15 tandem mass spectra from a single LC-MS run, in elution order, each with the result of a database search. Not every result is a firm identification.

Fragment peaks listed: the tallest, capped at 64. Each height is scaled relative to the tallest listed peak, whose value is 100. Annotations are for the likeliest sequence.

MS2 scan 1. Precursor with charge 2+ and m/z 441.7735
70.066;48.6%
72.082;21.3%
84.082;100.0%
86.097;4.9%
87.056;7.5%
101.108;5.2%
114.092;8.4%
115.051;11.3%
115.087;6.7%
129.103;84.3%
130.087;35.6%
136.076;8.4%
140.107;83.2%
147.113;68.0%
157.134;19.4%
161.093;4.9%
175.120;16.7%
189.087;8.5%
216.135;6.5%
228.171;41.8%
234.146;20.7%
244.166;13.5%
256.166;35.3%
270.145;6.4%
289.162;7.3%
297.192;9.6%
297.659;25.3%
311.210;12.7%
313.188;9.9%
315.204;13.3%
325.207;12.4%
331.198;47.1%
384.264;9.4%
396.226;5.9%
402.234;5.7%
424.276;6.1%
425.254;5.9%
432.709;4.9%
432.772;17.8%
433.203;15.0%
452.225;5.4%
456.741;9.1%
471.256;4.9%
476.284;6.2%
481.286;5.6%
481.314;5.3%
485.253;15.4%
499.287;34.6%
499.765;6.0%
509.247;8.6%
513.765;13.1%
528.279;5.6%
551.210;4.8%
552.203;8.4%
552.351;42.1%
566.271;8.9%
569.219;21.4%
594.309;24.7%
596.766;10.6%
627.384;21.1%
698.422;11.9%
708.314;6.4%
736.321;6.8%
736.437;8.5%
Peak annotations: nothing assigned
Rank 1: no confident match

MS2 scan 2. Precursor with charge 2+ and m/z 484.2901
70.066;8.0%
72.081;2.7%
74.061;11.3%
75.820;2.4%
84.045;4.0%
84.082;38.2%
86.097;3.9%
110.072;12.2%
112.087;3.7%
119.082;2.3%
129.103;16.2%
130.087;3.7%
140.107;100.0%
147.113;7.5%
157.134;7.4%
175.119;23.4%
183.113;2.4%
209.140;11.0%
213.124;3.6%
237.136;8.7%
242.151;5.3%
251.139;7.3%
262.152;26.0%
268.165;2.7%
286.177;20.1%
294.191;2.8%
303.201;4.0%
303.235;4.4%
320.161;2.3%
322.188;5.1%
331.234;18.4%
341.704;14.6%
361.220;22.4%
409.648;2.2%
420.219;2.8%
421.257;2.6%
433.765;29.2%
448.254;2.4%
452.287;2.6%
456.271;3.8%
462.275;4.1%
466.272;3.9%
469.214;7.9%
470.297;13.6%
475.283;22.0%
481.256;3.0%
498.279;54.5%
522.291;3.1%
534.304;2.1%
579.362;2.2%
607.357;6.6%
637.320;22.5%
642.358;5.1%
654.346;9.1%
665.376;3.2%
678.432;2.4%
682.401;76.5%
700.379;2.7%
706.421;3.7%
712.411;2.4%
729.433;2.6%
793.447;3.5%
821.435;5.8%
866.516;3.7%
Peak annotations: y1+ (175.119), y2+ (262.152), y3+ (361.220), y4+ (498.279), y5+ (682.401), y5++ (341.704), y6+ (866.516), y6++ (433.765), b2+ (286.177), b3+ (470.297), b4+ (607.357), b5+ (706.421), y4-NH3+ (481.256), y5-NH3+ (665.376), b2-H2O+ (268.165), b3-H2O+ (452.287), a1+ (74.061), a4+ (579.362), a5+ (678.432), parent-H2O++ (475.283), int. HV-CO (209.140), int. HV (237.136), int. K[Propionyl]H-CO (294.191), int. K[Propionyl]H (322.188), int. K[Propionyl]HV (421.257), V immonium (72.081), H immonium (110.072), R-NH3 immonium (112.087)
Rank 1: TK[Propionyl]K[Propionyl]HVSR
Est. probability: 90%
Runners-up: none close
Cleavages seen: 6 of 6
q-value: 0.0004
Protein's organism: Homo sapiens
Stretches of unproven order: none

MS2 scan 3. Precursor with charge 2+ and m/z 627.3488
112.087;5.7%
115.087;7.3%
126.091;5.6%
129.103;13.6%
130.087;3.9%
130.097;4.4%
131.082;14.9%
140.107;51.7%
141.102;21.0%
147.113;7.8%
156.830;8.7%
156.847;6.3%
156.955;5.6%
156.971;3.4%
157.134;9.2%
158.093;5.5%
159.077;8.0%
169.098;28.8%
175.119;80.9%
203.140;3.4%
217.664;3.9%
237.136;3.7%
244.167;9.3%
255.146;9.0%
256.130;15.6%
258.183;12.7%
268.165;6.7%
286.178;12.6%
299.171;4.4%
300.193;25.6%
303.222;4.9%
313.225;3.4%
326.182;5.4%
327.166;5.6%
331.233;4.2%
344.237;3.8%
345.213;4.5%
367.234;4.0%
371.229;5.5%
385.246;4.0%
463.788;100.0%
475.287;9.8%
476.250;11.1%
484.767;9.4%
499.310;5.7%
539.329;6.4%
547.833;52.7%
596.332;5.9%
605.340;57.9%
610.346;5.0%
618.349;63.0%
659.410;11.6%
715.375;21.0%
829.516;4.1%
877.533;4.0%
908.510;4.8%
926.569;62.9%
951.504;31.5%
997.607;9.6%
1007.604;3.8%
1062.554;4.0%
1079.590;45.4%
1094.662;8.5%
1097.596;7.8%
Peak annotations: y1+ (175.119), y6+ (715.375), y8++ (484.767), b2+ (286.178), b4+ (539.329), b7+ (877.533), b9+ (1079.590), y1-NH3+ (158.093), y8-NH3+ (951.504), y8-NH3++ (476.250), b2-H2O+ (268.165), b9-NH3+ (1062.554), a1+ (157.134), a2+ (258.183), parent-H2O++ (618.349), R-NH3 immonium (112.087)
Rank 1: K[Propionyl]TPRPQLSDR
Est. probability: 35%
Runners-up: none close

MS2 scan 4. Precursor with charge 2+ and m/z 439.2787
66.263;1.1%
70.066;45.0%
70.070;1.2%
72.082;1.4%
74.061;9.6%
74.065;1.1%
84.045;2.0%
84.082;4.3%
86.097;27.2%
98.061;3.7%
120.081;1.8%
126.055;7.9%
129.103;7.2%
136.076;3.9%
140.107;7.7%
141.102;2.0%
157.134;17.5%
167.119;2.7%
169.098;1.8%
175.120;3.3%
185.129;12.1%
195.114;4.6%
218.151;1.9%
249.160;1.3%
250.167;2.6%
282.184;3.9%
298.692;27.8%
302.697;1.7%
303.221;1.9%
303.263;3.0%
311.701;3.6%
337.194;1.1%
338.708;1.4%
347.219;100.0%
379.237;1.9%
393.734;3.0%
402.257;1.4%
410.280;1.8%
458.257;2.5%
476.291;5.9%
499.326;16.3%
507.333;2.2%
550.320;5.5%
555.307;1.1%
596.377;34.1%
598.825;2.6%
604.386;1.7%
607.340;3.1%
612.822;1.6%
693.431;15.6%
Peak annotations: y2+ (218.151), y4+ (499.326), y4++ (250.167), y5+ (596.377), y5++ (298.692), y6+ (693.431), y6++ (347.219), b2+ (185.129), b3+ (282.184), b4+ (379.237), b5+ (476.291), y6-NH3++ (338.708), b2-H2O+ (167.119), a2+ (157.134), int. AP-CO (141.102), int. AP (169.098), int. PP (195.114), int. PK[Propionyl]K (410.280), int. PPK[Propionyl]K (507.333), int. PPPK[Propionyl]K (604.386), P immonium (70.066), K-NH3 immonium (84.082), L/I immonium (86.097)
Rank 1: LAPPPK[Propionyl]KA
Est. probability: 55%
Runners-up: LAPPPKK[Propionyl]A, 35%
Protein's organism: Homo sapiens

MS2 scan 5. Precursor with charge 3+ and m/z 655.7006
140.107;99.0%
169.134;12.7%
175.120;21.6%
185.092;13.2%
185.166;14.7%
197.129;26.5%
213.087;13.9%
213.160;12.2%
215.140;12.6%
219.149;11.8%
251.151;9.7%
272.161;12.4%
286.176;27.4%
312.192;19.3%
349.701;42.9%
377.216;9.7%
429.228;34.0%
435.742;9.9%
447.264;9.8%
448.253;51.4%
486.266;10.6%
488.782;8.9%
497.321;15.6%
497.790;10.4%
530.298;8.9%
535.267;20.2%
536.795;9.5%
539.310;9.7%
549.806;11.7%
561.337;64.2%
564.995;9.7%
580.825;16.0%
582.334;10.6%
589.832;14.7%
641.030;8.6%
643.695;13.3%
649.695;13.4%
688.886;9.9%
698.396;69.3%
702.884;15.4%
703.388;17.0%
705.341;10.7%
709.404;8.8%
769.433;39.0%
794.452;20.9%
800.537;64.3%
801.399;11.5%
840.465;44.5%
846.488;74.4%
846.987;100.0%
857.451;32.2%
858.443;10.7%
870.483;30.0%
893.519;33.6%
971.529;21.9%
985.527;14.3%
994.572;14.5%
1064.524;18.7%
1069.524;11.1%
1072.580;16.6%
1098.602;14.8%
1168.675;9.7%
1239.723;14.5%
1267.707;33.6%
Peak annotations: y1+ (175.120), y3+ (377.216), y4+ (448.253), y5+ (561.337), y6+ (698.396), y6++ (349.701), y7+ (769.433), y8+ (870.483), y8++ (435.742), y9+ (971.529), y9++ (486.266), y10+ (1072.580), y10++ (536.795), y16++ (840.465), b2+ (286.176), b7+ (794.452), b8+ (893.519), b8++ (447.264), b9+ (994.572), b9++ (497.790), b12+ (1267.707), b13++ (702.884), b9-H2O++ (488.782), b10-H2O++ (539.310), b11-H2O++ (589.832), parent-H2O+++ (649.695), int. PS (185.092), int. HL (251.151), int. AVT (272.161), b13++ iso1 (703.388)
Rank 1: TK[Propionyl]PRPSAVTTTAHLATTR
Est. probability: 90%
Runners-up: none close
Cleavages seen: 11 of 17
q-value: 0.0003
Protein's organism: Homo sapiens
Stretches of unproven order: T1-K2, P3-A7

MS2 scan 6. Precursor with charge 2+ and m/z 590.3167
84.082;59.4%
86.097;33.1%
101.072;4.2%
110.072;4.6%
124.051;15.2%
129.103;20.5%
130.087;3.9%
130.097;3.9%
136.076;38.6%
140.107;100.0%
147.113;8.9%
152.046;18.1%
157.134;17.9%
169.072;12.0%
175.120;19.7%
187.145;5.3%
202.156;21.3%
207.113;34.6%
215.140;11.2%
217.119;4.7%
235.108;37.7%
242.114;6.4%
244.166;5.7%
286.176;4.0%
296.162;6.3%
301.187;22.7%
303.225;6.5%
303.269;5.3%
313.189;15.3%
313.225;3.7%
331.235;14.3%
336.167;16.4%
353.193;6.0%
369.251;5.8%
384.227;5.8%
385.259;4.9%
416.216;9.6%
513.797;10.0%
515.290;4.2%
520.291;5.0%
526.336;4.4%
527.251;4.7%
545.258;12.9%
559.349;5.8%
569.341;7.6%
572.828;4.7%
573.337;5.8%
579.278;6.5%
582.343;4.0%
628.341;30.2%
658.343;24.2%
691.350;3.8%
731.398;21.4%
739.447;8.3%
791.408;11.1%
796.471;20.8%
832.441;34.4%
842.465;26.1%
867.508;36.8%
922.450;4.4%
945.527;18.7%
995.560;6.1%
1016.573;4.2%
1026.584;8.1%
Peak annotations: y1+ (147.113), y2+ (331.235), y4+ (559.349), y6+ (731.398), y7+ (832.441), y8+ (945.527), y9+ (1016.573), b2+ (235.108), y1-H2O+ (129.103), y1-NH3+ (130.087), y2-H2O+ (313.225), a2+ (207.113), int. ALT (286.176), K-NH3 immonium (84.082), L/I immonium (86.097), Y immonium (136.076)
Rank 1: YALTGDEVK[Propionyl]K
Est. probability: 90%
Runners-up: none close
Cleavages seen: 7 of 9
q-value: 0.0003
Stretches of unproven order: G5-D6, E7-V8

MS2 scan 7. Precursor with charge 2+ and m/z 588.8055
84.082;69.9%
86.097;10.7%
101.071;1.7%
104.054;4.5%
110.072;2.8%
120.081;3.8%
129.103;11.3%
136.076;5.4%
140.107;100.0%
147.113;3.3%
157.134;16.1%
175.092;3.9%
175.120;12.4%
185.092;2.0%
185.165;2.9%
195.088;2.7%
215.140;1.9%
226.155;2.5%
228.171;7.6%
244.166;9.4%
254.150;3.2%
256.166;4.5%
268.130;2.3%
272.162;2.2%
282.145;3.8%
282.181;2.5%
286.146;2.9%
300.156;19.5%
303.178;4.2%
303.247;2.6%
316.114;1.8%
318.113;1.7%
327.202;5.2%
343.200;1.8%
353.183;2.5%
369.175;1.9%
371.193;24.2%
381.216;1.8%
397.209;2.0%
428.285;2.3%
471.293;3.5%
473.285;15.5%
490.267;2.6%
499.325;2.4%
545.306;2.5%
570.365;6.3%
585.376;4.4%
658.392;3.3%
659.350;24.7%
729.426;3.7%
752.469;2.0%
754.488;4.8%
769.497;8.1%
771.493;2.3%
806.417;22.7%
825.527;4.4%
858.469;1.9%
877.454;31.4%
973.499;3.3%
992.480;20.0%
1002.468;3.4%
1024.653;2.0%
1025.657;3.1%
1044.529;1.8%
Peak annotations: y1+ (175.120), y2+ (303.178), y4+ (473.285), y6+ (659.350), y7+ (806.417), y8+ (877.454), y9+ (992.480), b2+ (300.156), b3+ (371.193), b2-H2O+ (282.145), b3-H2O+ (353.183), a1+ (157.134), a2+ (272.162), a3+ (343.200), Q immonium (101.071), F immonium (120.081)
Rank 1: K[Propionyl]DAFADAVQR
Est. probability: 85%
Runners-up: none close
Cleavages seen: 7 of 9
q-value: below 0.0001
Protein's organism: Homo sapiens
Stretches of unproven order: A5-D6, A7-V8

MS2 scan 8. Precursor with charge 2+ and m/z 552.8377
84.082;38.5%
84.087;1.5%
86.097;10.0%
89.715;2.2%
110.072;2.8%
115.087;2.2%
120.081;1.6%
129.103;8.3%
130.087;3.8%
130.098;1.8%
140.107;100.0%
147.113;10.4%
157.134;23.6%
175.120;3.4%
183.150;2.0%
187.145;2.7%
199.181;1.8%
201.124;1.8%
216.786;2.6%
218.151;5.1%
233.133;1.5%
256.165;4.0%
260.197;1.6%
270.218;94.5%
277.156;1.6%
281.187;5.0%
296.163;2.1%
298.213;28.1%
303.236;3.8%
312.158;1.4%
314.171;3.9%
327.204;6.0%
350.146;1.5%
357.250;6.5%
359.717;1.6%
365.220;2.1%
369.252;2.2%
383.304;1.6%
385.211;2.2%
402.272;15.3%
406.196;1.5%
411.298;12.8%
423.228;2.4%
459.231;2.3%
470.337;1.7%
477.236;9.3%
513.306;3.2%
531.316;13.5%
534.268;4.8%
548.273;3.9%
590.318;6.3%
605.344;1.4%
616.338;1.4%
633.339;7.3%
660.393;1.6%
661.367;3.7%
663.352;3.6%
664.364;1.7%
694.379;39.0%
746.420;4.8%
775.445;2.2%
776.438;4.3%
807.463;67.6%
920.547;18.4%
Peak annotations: y1+ (147.113), y2+ (218.151), y3+ (402.272), y4+ (531.316), y5+ (694.379), y6+ (807.463), y7+ (920.547), b2+ (298.213), b3+ (411.298), y1-H2O+ (129.103), y1-NH3+ (130.087), y2-NH3+ (201.124), y4-H2O+ (513.306), b2-NH3+ (281.187), a1+ (157.134), a2+ (270.218), a3+ (383.304), int. K[Propionyl]A (256.165), int. IY (277.156), int. EK[Propionyl]-H2O (296.163), int. EK[Propionyl] (314.171), int. EK[Propionyl]A (385.211), int. IYE (406.196), int. YEK[Propionyl] (477.236), int. YEK[Propionyl]A (548.273), int. IYEK[Propionyl] (590.318), K-NH3 immonium (84.082), L/I immonium (86.097)
Rank 1: K[Propionyl]LIYEK[Propionyl]AK
Est. probability: 90%
Runners-up: none close
Cleavages seen: 7 of 7
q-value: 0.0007
Protein's organism: Homo sapiens
Stretches of unproven order: none

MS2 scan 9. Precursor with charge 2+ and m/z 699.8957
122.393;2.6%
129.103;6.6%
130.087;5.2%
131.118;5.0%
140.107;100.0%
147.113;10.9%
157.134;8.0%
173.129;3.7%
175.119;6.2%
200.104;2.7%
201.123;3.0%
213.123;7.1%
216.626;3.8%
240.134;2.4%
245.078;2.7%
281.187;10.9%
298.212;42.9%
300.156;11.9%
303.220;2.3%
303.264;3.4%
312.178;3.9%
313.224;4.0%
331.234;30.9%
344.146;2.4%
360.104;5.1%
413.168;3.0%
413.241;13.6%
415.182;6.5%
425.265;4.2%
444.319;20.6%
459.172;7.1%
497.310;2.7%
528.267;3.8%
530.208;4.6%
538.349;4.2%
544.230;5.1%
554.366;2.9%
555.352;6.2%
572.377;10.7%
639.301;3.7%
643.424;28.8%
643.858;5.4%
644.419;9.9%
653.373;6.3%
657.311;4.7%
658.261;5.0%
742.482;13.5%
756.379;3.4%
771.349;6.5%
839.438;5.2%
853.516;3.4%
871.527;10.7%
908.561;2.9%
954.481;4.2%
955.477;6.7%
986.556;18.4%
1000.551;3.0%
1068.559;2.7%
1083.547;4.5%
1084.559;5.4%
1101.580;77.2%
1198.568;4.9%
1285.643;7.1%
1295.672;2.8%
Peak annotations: y1+ (147.113), y2+ (331.234), y3+ (444.319), y4+ (572.377), y6+ (742.482), y7+ (871.527), y8+ (986.556), y9+ (1101.580), b2+ (298.212), b3+ (413.241), b4+ (528.267), b5+ (657.311), b6+ (756.379), b8+ (955.477), b9+ (1068.559), y1-H2O+ (129.103), y1-NH3+ (130.087), y2-H2O+ (313.224), y4-H2O+ (554.366), y4-NH3+ (555.352), y7-H2O+ (853.516), y9-NH3+ (1084.559), b2-NH3+ (281.187), b5-H2O+ (639.301), int. AQ (200.104), int. DE (245.078), int. K[Propionyl]D (300.156), int. DEV (344.146), int. DDE (360.104), int. K[Propionyl]DD (415.182), int. DDEV (459.172), int. AQLK[Propionyl] (497.310), int. K[Propionyl]DDE (544.230)
Rank 1: LK[Propionyl]DDEVAQLK[Propionyl]K
Est. probability: 90%
Runners-up: none close
Cleavages seen: 9 of 10
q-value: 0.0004
Protein's organism: Homo sapiens
Stretches of unproven order: L1-K2

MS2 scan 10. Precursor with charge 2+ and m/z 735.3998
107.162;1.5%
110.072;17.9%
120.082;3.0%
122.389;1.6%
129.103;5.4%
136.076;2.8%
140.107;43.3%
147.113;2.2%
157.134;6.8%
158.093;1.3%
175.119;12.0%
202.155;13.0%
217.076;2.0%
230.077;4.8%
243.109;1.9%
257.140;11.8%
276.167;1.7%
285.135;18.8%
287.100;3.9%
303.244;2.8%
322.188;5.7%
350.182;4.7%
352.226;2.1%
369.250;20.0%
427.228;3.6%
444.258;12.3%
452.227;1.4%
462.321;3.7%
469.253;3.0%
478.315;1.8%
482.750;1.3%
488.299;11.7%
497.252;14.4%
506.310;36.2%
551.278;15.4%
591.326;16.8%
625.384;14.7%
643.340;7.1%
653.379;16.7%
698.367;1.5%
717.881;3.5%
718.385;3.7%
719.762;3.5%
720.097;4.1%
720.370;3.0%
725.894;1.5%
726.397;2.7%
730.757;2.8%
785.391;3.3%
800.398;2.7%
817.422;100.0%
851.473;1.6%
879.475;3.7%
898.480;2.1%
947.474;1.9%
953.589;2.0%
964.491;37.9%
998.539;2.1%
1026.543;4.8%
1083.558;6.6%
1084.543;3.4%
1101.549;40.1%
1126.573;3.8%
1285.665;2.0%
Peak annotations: y1+ (175.119), y2+ (276.167), y4+ (444.258), y5+ (591.326), y6+ (720.370), y7+ (817.422), y8+ (964.491), y8++ (482.750), y9+ (1101.549), y9++ (551.278), y10+ (1285.665), y10++ (643.340), b2+ (369.250), b3+ (506.310), b4+ (653.379), b6+ (879.475), b7+ (1026.543), y1-NH3+ (158.093), y4-NH3+ (427.228), y7-NH3+ (800.398), b2-NH3+ (352.226), b3-H2O+ (488.299), a1+ (157.134), a3+ (478.315), a4+ (625.384), parent-H2O++ (726.397), int. HF-CO (257.140), int. HF (285.135), int. K[Propionyl]H (322.188), H immonium (110.072), F immonium (120.082)
Rank 1: K[Propionyl]K[Propionyl]HFPEFPATR
Est. probability: 90%
Runners-up: none close
Cleavages seen: 9 of 10
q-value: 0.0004
Protein's organism: Homo sapiens
Stretches of unproven order: P8-A9

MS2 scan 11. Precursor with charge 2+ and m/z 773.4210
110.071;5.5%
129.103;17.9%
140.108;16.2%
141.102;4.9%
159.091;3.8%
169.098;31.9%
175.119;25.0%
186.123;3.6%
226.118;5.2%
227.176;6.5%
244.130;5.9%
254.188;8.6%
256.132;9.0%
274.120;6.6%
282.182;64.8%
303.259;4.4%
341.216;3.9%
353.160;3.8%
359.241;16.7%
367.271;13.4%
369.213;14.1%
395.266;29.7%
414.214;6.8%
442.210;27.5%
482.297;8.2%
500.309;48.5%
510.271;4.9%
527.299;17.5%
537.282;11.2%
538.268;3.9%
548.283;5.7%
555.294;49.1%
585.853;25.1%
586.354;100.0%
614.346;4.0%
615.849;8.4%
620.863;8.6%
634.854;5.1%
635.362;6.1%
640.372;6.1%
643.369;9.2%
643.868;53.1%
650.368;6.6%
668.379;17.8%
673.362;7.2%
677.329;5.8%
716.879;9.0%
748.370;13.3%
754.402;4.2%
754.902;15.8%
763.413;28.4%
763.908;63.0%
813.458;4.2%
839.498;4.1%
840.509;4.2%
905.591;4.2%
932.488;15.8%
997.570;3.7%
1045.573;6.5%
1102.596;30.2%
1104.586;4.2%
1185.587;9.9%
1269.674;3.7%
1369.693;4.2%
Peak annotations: y1+ (175.119), y4+ (548.283), y5+ (677.329), y6+ (748.370), y7+ (932.488), y8+ (1045.573), y9+ (1102.596), y10++ (615.849), y11++ (673.362), y12++ (716.879), b6+ (614.346), a6+ (586.354)
Rank 1: LSDKGLK[Propionyl]AELMER
Est. probability: 40%
Runners-up: none close

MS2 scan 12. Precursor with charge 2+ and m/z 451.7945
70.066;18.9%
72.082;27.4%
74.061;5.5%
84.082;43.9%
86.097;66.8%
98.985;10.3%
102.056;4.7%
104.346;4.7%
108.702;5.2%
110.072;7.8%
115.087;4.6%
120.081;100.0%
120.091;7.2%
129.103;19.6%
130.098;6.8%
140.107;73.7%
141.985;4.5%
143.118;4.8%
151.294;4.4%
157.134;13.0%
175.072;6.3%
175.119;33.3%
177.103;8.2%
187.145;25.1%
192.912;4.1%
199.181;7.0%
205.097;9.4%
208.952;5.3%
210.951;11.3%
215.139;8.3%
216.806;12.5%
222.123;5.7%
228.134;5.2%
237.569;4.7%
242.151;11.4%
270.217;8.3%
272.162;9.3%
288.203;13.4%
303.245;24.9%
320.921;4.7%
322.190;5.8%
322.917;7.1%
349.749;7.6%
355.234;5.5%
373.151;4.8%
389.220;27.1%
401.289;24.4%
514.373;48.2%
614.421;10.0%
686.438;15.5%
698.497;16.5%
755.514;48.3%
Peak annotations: y1+ (175.119), y2+ (288.203), y3+ (401.289), y4+ (514.373), y5+ (698.497), y5++ (349.749), y6+ (755.514), b2+ (205.097), b3+ (389.220), a2+ (177.103), int. GK[Propionyl] (242.151), int. GK[Propionyl]L (355.234), L/I immonium (86.097), F immonium (120.081)
Rank 1: FGK[Propionyl]LLLR
Est. probability: 90%
Runners-up: none close
Cleavages seen: 6 of 6
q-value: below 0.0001
Stretches of unproven order: none

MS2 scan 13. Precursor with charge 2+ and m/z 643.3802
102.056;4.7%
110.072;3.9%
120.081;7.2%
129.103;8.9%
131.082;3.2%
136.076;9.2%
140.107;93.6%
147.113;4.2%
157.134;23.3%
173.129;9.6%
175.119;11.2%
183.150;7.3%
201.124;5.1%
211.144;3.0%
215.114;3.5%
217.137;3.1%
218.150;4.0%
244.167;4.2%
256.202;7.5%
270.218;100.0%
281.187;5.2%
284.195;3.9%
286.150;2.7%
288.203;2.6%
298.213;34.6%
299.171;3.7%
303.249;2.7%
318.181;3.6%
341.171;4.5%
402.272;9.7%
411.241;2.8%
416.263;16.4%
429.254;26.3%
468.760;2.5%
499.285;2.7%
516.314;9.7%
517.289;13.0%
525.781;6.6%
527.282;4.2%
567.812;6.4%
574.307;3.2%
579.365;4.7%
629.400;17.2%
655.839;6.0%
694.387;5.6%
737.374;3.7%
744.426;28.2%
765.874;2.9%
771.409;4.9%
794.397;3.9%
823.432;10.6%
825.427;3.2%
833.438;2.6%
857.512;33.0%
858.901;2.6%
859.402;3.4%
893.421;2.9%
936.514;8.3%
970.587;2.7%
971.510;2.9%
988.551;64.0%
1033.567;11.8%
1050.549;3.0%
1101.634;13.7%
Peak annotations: y1+ (147.113), y2+ (218.150), y3+ (402.272), y4+ (516.314), y5+ (629.400), y6+ (744.426), y7+ (857.512), y8+ (988.551), y9+ (1101.634), b2+ (298.213), b3+ (429.254), y1-H2O+ (129.103), y2-NH3+ (201.124), y4-NH3+ (499.285), b2-NH3+ (281.187), b3-H2O+ (411.241), a1+ (157.134), a2+ (270.218), int. NK[Propionyl] (299.171), int. DLNK[Propionyl] (527.282)
Rank 1: K[Propionyl]LMLDLNK[Propionyl]AK
Est. probability: 90%
Runners-up: none close
Cleavages seen: 9 of 9
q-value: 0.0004
Protein's organism: Homo sapiens
Stretches of unproven order: none

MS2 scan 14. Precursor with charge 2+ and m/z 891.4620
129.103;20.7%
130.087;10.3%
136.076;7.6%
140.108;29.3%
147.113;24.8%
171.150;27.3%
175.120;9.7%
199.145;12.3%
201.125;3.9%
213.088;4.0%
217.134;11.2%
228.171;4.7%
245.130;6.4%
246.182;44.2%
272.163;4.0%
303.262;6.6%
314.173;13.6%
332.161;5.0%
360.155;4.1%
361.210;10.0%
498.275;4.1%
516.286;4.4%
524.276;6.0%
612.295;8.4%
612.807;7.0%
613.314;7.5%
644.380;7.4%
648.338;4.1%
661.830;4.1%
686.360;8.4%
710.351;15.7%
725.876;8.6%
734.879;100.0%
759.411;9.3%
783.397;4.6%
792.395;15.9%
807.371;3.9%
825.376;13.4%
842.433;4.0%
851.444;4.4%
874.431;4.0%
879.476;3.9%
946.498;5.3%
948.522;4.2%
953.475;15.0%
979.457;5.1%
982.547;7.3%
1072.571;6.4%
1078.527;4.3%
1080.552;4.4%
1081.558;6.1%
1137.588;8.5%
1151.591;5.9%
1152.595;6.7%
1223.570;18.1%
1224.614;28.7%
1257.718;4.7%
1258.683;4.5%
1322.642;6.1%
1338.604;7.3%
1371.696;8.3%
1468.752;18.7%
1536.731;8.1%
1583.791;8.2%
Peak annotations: y1+ (147.113), y2+ (246.182), y3+ (361.210), y4+ (524.276), y5+ (710.351), y6+ (825.376), y7+ (953.475), y8+ (1137.588), y9+ (1224.614), y10+ (1371.696), y10++ (686.360), y11+ (1468.752), y11++ (734.879), y12+ (1583.791), y12++ (792.395), b2+ (199.145), b3+ (314.173), b9+ (1072.571), b12+ (1536.731), y1-H2O+ (129.103), y1-NH3+ (130.087), y2-H2O+ (228.171), y6-H2O+ (807.371), y11-H2O++ (725.876), y12-H2O++ (783.397), a2+ (171.150), int. DP (213.088), int. PF-CO (217.134), int. PF (245.130), int. SK[Propionyl] (272.163), int. PFS (332.161), int. DPF (360.155), int. PFSK[Propionyl] (516.286), int. PFSK[Propionyl]K (644.380), int. PFSK[Propionyl]KD (759.411), Y immonium (136.076)
Rank 1: VVDPFSK[Propionyl]KDWYDVK
Est. probability: 90%
Runners-up: none close
Cleavages seen: 12 of 13
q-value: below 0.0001
Protein's organism: Homo sapiens
Stretches of unproven order: none

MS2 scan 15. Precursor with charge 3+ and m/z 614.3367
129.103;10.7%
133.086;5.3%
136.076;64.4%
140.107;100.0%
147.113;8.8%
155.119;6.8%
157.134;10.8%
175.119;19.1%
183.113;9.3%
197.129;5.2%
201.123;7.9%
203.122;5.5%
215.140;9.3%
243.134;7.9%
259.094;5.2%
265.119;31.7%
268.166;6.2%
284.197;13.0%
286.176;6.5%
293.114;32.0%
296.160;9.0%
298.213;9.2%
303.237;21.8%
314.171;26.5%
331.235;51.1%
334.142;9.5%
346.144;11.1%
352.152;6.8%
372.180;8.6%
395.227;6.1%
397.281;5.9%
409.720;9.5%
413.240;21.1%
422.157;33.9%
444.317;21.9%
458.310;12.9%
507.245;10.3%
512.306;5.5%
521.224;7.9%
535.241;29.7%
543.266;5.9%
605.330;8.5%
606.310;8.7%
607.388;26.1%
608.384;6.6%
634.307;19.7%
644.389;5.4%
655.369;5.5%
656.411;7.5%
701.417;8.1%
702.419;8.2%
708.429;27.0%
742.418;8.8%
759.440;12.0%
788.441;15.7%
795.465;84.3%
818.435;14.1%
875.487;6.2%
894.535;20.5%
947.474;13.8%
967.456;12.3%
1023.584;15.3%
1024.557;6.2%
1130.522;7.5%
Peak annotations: y1+ (147.113), y2+ (331.235), y3+ (444.317), y4+ (607.388), y5+ (708.429), y6+ (795.465), y7+ (894.535), y8+ (1023.584), b2+ (293.114), b3+ (422.157), b4+ (535.241), b5+ (634.307), b6+ (818.435), b6++ (409.720), b7+ (947.474), y1-H2O+ (129.103), y11-H2O++ (701.417), a2+ (265.119), a4+ (507.245), int. EI-CO (215.140), int. EI (243.134), int. EE (259.094), int. VK[Propionyl] (284.197), int. K[Propionyl]E-CO (286.176), int. K[Propionyl]E-H2O (296.160), int. IK[Propionyl] (298.213), int. K[Propionyl]E (314.171), int. STY-H2O (334.142), int. STY (352.152), int. EEI (372.180), int. VK[Propionyl]E-H2O (395.227), int. IVK[Propionyl] (397.281), int. VK[Propionyl]E (413.240), int. VK[Propionyl]EV (512.306), Y immonium (136.076)
Rank 1: YEEIVK[Propionyl]EVSTYIK[Propionyl]K
Est. probability: 90%
Runners-up: none close
Cleavages seen: 12 of 13
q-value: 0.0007
Stretches of unproven order: Y1-E2

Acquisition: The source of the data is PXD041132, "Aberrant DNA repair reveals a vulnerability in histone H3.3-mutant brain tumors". Taxon: Homo sapiens. Recorded for this sample: strain: U2OS; material: cells (histone gel bands from total extract). The proteins had been digested by trypsin. Peptides were fragmented with HCD and the spectra were recorded on Q Exactive HF.